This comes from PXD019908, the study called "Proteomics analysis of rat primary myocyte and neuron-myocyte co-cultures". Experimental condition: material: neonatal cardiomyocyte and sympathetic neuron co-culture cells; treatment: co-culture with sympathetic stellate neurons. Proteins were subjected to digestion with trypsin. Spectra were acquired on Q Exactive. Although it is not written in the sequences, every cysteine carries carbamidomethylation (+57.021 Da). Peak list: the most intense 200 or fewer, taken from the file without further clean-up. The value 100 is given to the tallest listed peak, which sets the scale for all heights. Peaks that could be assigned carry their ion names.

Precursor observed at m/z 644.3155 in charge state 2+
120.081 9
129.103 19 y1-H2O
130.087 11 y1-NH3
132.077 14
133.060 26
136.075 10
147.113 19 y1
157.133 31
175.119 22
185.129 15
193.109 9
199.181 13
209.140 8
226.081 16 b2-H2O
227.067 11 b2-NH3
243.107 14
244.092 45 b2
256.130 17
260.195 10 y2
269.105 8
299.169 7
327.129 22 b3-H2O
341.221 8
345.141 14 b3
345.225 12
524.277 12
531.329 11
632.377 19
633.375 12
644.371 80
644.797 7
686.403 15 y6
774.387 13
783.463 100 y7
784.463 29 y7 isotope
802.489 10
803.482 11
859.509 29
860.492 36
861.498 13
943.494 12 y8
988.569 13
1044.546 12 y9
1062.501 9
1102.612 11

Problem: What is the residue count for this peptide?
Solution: It has 11 residues.

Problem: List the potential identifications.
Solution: DQTCPPSIELK [confident, 99%]

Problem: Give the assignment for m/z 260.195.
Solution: Ion y2 is the peak at m/z 260.195: the last 2 residues (LK), charge 1+.